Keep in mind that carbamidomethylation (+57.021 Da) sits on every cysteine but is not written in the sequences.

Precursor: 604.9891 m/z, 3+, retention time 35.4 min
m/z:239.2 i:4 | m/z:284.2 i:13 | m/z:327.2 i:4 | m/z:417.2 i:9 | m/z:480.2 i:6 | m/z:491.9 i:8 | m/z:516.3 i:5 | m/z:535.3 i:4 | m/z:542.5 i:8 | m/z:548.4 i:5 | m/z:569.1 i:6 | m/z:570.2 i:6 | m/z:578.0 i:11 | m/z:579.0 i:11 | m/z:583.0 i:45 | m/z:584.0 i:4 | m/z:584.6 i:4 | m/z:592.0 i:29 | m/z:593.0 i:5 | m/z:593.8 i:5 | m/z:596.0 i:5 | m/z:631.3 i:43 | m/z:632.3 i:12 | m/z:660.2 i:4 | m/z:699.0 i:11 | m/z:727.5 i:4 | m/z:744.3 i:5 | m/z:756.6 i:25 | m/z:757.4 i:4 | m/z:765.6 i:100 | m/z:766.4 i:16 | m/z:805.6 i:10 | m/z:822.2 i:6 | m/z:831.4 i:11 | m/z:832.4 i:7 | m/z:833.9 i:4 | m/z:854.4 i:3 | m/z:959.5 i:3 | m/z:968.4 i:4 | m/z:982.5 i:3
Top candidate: GILPNDPFQSIDVGGVGK
Certainty: firm
Elemental formula: C81H129N21O26; Calculated monoisotopic mass: 1811.9418 Da; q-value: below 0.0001; Observed mass: 1811.945 Da; Residues whose order the peaks leave open: G1-I2, P4-F8, G14-V16
Peaks accounted for:
m/z:239.2 i:4 ann:? | m/z:284.2 i:13 ann:b3 | m/z:327.2 i:4 ann:? | m/z:417.2 i:9 ann:y5 | m/z:480.2 i:6 ann:y10²⁺ | m/z:491.9 i:8 ann:b9²⁺ | m/z:516.3 i:5 ann:y6 | m/z:535.3 i:4 ann:b10²⁺ | m/z:542.5 i:8 ann:? | m/z:548.4 i:5 ann:? | m/z:569.1 i:6 ann:? | m/z:570.2 i:6 ann:? | m/z:578.0 i:11 ann:? | m/z:579.0 i:11 ann:? | m/z:583.0 i:45 ann:b11-H2O²⁺ | m/z:584.0 i:4 ann:? | m/z:584.6 i:4 ann:? | m/z:592.0 i:29 ann:b11²⁺ | m/z:593.0 i:5 ann:? | m/z:593.8 i:5 ann:? | m/z:596.0 i:5 ann:? | m/z:631.3 i:43 ann:y7 | m/z:632.3 i:12 ann:y7 M+1 | m/z:660.2 i:4 ann:? | m/z:699.0 i:11 ann:b13²⁺ | m/z:727.5 i:4 ann:? | m/z:744.3 i:5 ann:y8 | m/z:756.6 i:25 ann:? | m/z:757.4 i:4 ann:? | m/z:765.6 i:100 ann:y15²⁺ | m/z:766.4 i:16 ann:? | m/z:805.6 i:10 ann:b16²⁺ | m/z:822.2 i:6 ann:y16²⁺ | m/z:831.4 i:11 ann:y9 | m/z:832.4 i:7 ann:y9 M+1 | m/z:833.9 i:4 ann:b17²⁺ | m/z:854.4 i:3 ann:b8 | m/z:959.5 i:3 ann:y10 | m/z:968.4 i:4 ann:? | m/z:982.5 i:3 ann:b9

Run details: The biological material was derived from Eubacterium limosum. Sample conditions: strain: ATCC 8486; genome: CP019962.1; material: cells; treatment: gamma-butyrobetaine as growth substrate; dose: 50 mM; medium: defined anaerobic low salt medium. Cleavage enzyme: trypsin. What were the spectra measured on? Orbitrap Fusion. Low-resolution MS/MS; allow 0.5 m/z on fragment masses.